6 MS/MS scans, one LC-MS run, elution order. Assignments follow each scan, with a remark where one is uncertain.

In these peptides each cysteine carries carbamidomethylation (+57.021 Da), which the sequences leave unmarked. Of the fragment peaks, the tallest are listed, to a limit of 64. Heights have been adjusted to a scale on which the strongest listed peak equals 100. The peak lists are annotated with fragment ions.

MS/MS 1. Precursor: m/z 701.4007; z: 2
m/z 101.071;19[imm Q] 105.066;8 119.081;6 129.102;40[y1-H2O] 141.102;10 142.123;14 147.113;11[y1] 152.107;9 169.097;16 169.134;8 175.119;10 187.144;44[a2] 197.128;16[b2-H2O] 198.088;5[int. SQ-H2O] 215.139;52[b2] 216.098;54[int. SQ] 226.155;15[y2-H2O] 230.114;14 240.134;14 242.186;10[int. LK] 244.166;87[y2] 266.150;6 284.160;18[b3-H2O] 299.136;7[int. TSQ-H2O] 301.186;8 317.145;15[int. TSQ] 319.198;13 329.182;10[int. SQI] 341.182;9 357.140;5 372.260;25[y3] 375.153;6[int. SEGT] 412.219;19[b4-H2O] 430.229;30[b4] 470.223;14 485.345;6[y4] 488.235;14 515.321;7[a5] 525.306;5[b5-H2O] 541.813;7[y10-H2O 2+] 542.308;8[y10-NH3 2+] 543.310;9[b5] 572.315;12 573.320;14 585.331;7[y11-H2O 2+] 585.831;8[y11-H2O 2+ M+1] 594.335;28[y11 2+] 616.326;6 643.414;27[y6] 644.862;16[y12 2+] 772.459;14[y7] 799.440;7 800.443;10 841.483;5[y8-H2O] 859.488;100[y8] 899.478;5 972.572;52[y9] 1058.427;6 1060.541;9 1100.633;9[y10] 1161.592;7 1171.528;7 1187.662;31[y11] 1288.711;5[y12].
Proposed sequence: LTSQISEGTLKPK
Match probability: 99%
Formula: C61H108N16O21; Precursor error: -0.5 ppm; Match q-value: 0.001

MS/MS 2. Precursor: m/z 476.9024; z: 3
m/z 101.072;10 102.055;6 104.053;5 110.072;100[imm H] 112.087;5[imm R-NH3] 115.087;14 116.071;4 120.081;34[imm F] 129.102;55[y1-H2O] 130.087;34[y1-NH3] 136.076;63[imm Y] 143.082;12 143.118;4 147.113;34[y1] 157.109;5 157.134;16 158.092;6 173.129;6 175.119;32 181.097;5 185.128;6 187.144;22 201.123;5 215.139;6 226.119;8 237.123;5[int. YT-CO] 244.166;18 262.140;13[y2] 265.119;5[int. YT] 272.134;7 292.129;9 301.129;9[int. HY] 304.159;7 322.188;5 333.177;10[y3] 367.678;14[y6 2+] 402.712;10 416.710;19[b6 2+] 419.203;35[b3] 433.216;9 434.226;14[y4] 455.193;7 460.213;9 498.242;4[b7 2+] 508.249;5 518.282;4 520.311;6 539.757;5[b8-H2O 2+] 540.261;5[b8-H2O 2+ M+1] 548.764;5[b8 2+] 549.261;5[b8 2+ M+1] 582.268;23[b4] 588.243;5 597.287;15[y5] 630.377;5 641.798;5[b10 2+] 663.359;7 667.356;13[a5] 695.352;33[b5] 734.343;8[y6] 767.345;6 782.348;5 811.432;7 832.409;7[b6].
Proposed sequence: RFN(+0.98)YLHYTADK
Match probability: 90%
Formula: C66H93N17O19; Precursor error: +1.4 ppm

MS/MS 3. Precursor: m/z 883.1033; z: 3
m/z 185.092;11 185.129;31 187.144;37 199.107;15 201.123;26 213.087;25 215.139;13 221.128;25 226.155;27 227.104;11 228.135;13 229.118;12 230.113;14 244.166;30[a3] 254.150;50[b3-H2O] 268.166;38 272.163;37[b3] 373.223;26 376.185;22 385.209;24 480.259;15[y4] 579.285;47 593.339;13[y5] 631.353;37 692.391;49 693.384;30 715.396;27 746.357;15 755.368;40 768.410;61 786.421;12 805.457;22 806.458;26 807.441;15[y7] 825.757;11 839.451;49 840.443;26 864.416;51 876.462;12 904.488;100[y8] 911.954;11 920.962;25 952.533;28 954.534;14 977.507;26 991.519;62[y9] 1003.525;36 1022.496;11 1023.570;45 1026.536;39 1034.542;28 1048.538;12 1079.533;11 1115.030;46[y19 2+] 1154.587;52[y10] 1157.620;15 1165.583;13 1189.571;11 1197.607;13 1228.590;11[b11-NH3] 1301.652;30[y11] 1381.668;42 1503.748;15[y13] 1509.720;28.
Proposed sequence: IGTFPQN(+0.98)EKQTTFYSPDVISFAR
Match probability: 60%
Competing matches: IGTFPQ(+0.98)NEKQTTFYSPDVISFAR [15%]; IGTFPQNEKQ(+0.98)TTFYSPDVISFAR [10%]

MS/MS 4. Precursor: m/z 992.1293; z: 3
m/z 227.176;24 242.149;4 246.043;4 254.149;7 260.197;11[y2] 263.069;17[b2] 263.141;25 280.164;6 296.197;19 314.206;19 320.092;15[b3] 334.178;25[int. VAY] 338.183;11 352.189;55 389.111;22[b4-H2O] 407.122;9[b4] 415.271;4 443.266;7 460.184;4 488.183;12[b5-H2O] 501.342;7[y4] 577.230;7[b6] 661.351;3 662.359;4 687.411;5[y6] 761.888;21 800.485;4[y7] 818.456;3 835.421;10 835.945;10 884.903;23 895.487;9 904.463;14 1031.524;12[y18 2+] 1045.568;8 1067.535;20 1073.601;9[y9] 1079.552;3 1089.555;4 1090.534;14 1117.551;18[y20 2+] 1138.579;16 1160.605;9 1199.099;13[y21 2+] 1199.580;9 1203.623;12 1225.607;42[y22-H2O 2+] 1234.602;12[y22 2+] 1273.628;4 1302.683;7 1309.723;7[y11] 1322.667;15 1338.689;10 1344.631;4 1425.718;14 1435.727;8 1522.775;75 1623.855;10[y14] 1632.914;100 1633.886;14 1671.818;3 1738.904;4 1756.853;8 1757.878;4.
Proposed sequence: DM(+15.99)GSVAYGN(+0.98)GYAFAQDHVCILADQILK picked at isotope +1
Match probability: 90%
Formula: C130H197N33O43S2

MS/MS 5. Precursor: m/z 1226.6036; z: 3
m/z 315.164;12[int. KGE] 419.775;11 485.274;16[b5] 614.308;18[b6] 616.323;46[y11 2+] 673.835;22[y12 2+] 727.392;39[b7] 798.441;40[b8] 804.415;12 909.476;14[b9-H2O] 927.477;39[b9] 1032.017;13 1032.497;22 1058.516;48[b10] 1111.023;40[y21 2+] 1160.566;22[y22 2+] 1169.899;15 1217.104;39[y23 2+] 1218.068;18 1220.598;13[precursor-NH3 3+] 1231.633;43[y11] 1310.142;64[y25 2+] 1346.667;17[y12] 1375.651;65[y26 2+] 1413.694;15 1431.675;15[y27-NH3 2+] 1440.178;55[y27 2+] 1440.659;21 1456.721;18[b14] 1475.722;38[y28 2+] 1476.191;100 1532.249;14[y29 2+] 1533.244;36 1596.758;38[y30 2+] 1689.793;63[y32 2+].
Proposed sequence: GLKGEELAEMGELVSAGCVAITDDGRPVMNASLMR picked at isotope +1
Match probability: 90%
Formula: C152H258N44O53S4; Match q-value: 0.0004

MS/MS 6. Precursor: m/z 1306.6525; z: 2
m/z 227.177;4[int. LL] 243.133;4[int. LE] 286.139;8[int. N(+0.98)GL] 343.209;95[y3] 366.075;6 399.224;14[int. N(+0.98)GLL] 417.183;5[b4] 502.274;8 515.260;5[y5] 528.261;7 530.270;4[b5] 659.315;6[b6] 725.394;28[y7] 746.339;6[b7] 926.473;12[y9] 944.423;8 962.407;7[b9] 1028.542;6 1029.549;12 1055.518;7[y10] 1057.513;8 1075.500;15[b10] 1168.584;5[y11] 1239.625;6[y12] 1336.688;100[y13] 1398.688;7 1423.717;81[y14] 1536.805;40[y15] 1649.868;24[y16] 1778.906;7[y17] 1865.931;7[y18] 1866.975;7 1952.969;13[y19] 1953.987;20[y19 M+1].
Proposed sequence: MN(+0.98)GLLESSELLSPALESNPLGDPAR picked at isotope +1
Match probability: 90%
Formula: C111H183N29O41S

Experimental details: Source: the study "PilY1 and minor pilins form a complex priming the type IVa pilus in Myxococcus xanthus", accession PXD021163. Species sampled: Myxococcus xanthus DK 1622. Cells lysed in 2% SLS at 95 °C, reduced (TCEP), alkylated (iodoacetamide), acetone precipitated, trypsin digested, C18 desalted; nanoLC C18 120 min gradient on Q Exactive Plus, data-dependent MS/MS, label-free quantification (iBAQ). The peptides result from digestion with trypsin.